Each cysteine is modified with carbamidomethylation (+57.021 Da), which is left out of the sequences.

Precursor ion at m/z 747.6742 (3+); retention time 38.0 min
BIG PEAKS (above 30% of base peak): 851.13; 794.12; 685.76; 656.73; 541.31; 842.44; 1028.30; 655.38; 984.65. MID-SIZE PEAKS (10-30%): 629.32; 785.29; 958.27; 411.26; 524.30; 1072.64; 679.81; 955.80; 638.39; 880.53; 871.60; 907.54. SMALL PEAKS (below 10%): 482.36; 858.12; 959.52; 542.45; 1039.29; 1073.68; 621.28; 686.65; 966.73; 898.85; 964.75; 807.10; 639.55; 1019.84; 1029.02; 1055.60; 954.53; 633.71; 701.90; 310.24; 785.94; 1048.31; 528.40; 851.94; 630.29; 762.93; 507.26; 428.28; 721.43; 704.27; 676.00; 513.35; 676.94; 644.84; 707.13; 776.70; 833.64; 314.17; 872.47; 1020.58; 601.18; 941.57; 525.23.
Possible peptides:
* NAQNINPSS[Formyl]SQNSQNFATYK (0.55)
* NAQNINPSSS[Formyl]QNSQNFATYK (0.20)
* NAQNINPS[Formyl]SSQNSQNFATYK (0.15)
From protein: Glutamate receptor 2 (Gria2, P23819)
Organism: Mus musculus
Precursor neutral mass: 2240.001 Da
Fragment assignments for the first candidate:
310.24 → y_2
314.17 → b_3
411.26 → y_3
428.28 → b_4
482.36 → y_4
524.30 → b_5-NH3
525.23 → b_5-NH3 iso1
541.31 → b_5
542.45 → b_5 iso1
629.32 → y_5
630.29 → y_5 iso1
638.39 → b_6-NH3
639.55 → b_6-NH3 iso1
655.38 → b_6
685.76 → b_13^2
701.90 → y_12^2
794.12 → y_14^2
807.10 → b_15^2
851.13 → y_15^2
871.60 → y_7 or b_16-H2O^2
880.53 → b_16^2
907.54 → y_16^2
941.57 → y_8-NH3
954.53 → b_9
964.75 → y_17^2
966.73 → b_18^2
1028.30 → y_18^2
1039.29 → b_19-H2O^2
1072.64 → y_9
1073.68 → y_9 iso1

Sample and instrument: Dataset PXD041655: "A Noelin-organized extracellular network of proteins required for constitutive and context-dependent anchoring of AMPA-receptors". Organisms in this study: Mus musculus and Rattus norvegicus. Recorded for this sample: method: Orbitrap Elite, nanoLC-MS/MS, CID top-10, positive; genotype: wild type; treatment: affinity purification with anti-GluA1-4 antibody mix. Digestion was done with trypsin. Spectra were acquired by CID fragmentation. Fragment tolerance: 0.5 m/z.